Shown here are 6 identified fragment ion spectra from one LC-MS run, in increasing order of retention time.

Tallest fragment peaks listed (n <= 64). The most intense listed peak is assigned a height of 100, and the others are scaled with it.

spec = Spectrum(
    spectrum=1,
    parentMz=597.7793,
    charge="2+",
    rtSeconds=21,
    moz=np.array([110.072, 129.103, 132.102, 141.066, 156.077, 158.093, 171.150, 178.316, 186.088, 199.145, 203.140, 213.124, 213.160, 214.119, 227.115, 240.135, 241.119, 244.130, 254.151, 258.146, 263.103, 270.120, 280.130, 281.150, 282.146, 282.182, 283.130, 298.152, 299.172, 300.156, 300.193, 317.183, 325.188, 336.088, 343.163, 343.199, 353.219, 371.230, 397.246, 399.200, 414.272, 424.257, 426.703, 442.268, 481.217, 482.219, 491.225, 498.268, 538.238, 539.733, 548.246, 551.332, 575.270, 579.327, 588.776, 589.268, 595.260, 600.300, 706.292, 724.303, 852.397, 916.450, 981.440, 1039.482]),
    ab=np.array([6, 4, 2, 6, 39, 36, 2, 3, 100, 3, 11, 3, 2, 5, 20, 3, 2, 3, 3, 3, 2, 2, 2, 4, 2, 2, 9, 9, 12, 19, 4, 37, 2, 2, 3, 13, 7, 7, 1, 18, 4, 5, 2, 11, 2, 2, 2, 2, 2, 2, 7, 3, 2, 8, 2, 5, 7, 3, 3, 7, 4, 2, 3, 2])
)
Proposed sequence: VNEKEGGPNNH
ID confidence: 0.99
Formula: C48H75N17O19
Monoisotopic mass: 1193.5425 Da
Source protein: Carboxypeptidase E (CPE, P16870)
Fragment annotation:
| m/z | ion |
|---|---|
| 156.077 | y1 |
| 270.120 | y2 |
| 481.217 | y4 |
| 538.238 | y5 |
| 595.260 | y6 |
| 724.303 | y7 |
| 852.397 | y8 |
| 426.703 | y8^2 |
| 981.440 | y9 |
| 491.225 | y9^2 |
| 548.246 | y10^2 |
| 214.119 | b2 |
| 343.163 | b3 |
| 600.300 | b5 |
| 1039.482 | b10 |
| 706.292 | y7-H2O |
| 482.219 | y9-H2O^2 |
| 539.733 | y10-NH3^2 |
| 588.776 | prec-H2O^2 |
| 589.268 | prec-NH3^2 |
| 110.072 | Imm-H |

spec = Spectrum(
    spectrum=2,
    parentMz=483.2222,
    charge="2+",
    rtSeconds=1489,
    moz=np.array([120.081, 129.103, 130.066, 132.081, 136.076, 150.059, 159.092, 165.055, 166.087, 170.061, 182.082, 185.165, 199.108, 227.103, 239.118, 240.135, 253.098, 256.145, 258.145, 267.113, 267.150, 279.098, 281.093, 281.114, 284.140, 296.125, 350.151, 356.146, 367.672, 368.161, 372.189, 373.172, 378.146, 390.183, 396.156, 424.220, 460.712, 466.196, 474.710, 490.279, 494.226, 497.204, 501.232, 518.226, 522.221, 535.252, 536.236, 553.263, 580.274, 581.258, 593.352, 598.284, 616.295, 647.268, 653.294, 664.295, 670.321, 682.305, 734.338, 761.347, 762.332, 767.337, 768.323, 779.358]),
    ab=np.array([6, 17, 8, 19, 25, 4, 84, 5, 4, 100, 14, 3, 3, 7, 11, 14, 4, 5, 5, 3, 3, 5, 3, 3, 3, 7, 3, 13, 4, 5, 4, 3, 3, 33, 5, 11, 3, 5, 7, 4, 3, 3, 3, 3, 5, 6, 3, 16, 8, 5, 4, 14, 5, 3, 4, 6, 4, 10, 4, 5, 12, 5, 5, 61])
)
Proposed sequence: WPEEKNY
ID confidence: 0.99
Formula: C45H60N10O14
Monoisotopic mass: 964.4290 Da
Source protein: Glutaminyl-peptide cyclotransferase (QPCT, Q16769)
Fragment annotation:
| m/z | ion |
|---|---|
| 182.082 | y1 |
| 296.125 | y2 |
| 424.220 | y3 |
| 553.263 | y4 |
| 682.305 | y5 |
| 779.358 | y6 |
| 390.183 | y6^2 |
| 284.140 | b2 |
| 670.321 | b5 |
| 279.098 | y2-NH3 |
| 535.252 | y4-H2O |
| 536.236 | y4-NH3 |
| 664.295 | y5-H2O |
| 761.347 | y6-H2O |
| 762.332 | y6-NH3 |
| 653.294 | b5-NH3 |
| 767.337 | b6-NH3 |
| 256.145 | a2 |
| 474.710 | prec-NH3^2 |
| 199.108 | internal-PE-CO |
| 227.103 | internal-PE |
| 240.135 | internal-EK-H2O |
| 258.145 | internal-EK |
| 356.146 | internal-PEE |
| 372.189 | internal-EKN |
| 501.232 | internal-EEKN |
| 598.284 | internal-PEEKN |
| 136.076 | Imm-Y |
| 159.092 | Imm-W |

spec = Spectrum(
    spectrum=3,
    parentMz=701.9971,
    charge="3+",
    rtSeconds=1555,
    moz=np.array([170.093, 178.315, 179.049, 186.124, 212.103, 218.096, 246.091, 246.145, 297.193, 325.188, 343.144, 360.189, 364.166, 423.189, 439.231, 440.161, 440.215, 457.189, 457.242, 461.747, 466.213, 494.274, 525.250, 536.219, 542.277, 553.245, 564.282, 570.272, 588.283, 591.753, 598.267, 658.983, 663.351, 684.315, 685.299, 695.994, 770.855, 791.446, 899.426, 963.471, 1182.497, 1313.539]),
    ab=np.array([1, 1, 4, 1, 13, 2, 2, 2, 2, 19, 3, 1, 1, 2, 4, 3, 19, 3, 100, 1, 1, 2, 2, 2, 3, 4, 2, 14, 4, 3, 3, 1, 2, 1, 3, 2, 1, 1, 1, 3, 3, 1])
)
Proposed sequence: EHRLEC(cam)GANDMKVSLGKC(cam)
ID confidence: 0.90
Formula: C84H142N28O29S3
Monoisotopic mass: 2102.9660 Da
Source protein: Uromodulin (UMOD, P07911)
Fragment annotation:
| m/z | ion |
|---|---|
| 179.049 | y1 |
| 364.166 | y3 |
| 564.282 | y5 |
| 663.351 | y6 |
| 791.446 | y7 |
| 461.747 | y8^2 |
| 658.983 | y17^3 |
| 1182.497 | b10 |
| 591.753 | b10^2 |
| 1313.539 | b11 |
| 770.855 | b13^2 |
| 899.426 | b16^2 |
| 963.471 | b17^2 |
| 695.994 | prec-H2O^3 |

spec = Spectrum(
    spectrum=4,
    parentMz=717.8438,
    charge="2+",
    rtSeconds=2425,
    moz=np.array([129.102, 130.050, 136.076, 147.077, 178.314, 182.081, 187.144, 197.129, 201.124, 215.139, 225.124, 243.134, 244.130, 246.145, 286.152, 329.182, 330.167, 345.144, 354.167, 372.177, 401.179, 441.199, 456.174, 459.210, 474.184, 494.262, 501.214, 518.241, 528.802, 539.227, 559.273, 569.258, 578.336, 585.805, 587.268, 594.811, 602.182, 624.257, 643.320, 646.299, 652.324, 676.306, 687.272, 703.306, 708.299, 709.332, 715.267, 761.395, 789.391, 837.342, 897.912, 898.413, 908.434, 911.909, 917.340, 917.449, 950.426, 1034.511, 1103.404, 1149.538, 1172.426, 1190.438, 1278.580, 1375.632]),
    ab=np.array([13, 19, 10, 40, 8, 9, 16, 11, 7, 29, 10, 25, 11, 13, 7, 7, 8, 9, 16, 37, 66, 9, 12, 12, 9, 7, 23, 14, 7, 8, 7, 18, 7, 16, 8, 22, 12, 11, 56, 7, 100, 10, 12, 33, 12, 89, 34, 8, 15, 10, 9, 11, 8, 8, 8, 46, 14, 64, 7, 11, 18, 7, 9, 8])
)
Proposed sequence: REDFQIQPRDM
ID confidence: 0.99
Formula: C60H95N19O20S
Monoisotopic mass: 1433.6721 Da
Source protein: Roundabout homolog 4 (ROBO4, Q8WZ75)
Fragment annotation:
| m/z | ion |
|---|---|
| 518.241 | y4 |
| 646.299 | y5 |
| 1034.511 | y8 |
| 1149.538 | y9 |
| 1278.580 | y10 |
| 286.152 | b2 |
| 401.179 | b3 |
| 676.306 | b5 |
| 789.391 | b6 |
| 917.449 | b7 |
| 585.805 | b9^2 |
| 643.320 | b10^2 |
| 501.214 | y4-NH3 |
| 761.395 | a6 |
| 709.332 | prec-NH3^2 |

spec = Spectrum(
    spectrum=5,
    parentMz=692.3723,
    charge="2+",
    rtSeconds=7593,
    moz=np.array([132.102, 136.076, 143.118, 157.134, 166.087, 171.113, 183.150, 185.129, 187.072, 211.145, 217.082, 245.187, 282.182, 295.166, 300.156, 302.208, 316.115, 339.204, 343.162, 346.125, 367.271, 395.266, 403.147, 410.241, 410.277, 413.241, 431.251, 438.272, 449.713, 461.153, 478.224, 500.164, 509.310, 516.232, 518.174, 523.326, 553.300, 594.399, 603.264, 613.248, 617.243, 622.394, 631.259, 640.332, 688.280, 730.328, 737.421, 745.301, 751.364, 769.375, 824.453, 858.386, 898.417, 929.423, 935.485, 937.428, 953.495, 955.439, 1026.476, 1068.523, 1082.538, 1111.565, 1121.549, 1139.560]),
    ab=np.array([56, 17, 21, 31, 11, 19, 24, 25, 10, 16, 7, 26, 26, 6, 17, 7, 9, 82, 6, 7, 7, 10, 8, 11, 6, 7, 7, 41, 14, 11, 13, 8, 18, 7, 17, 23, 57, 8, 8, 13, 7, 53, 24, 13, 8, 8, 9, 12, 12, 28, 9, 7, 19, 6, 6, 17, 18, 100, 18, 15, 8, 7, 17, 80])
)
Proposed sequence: ALPIQVDSEEGLL
ID confidence: 0.99
Formula: C61H102N14O22
Monoisotopic mass: 1382.7293 Da
Source protein: Protocadherin-12 (PCDH12, Q9NPG4)
Fragment annotation:
| m/z | ion |
|---|---|
| 132.102 | y1 |
| 245.187 | y2 |
| 302.208 | y3 |
| 431.251 | y4 |
| 185.129 | b2 |
| 282.182 | b3 |
| 395.266 | b4 |
| 523.326 | b5 |
| 622.394 | b6 |
| 737.421 | b7 |
| 824.453 | b8 |
| 953.495 | b9 |
| 1082.538 | b10 |
| 1139.560 | b11 |
| 413.241 | y4-H2O |
| 935.485 | b9-H2O |
| 1121.549 | b11-H2O |
| 157.134 | a2 |
| 367.271 | a4 |
| 594.399 | a6 |
| 1111.565 | a11 |
| 300.156 | internal-EGL |
| 316.115 | internal-EEG |
| 339.204 | internal-PIQ |
| 343.162 | internal-QVD |
| 346.125 | internal-SEE |
| 403.147 | internal-SEEG |
| 438.272 | internal-PIQV |
| 461.153 | internal-DSEE |
| 553.300 | internal-PIQVD |
| 640.332 | internal-PIQVDS |

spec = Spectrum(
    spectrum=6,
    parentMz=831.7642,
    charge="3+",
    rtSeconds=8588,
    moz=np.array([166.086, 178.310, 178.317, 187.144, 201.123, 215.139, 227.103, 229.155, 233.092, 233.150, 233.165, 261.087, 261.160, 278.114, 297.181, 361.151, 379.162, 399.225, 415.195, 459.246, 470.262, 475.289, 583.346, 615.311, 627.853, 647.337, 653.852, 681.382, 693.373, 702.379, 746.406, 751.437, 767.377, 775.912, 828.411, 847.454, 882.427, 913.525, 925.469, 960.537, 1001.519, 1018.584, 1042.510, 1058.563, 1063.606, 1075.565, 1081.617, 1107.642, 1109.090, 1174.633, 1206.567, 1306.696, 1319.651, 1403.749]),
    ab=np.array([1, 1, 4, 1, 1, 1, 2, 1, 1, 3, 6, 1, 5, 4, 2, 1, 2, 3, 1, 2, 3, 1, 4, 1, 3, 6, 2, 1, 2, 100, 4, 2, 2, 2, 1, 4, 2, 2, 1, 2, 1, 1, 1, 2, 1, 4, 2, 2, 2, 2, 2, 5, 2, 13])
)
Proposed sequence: YNTIDDLKDQIVDLTVGN(deam)NKTL
ID confidence: 0.85
Also possible: YNTIDDLKDQIVDLTVGNN(deam)KTL (0.10)
The site of the modification is ambiguous.
Formula: C108H177N27O40
Monoisotopic mass: 2492.2646 Da
Source protein: Keratin, type I cytoskeletal 9 (KRT9, P35527)
Fragment annotation (first sequence):
| m/z | ion |
|---|---|
| 233.150 | y2 |
| 475.289 | y4 |
| 647.337 | y6 |
| 746.406 | y7 |
| 847.454 | y8 |
| 960.537 | y9 |
| 1075.565 | y10 |
| 1174.633 | y11 |
| 1001.519 | y18^2 |
| 278.114 | b2 |
| 379.162 | b3 |
| 1206.567 | b10 |
| 1319.651 | b11 |
| 767.377 | b13^2 |
| 215.139 | y2-H2O |
| 261.087 | b2-NH3 |
| 361.151 | b3-H2O |

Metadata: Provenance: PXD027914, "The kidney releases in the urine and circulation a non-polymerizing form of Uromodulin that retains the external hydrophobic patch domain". The sample is from Homo sapiens. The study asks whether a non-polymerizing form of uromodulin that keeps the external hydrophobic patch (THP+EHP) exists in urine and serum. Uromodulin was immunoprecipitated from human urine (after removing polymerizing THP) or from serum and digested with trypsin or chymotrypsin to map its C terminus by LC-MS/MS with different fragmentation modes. Sample conditions: method: Orbitrap Fusion Lumos, chymotrypsin digest, EThcD. Digestion of the proteins employed chymotrypsin. Which fragmentation method? HCD.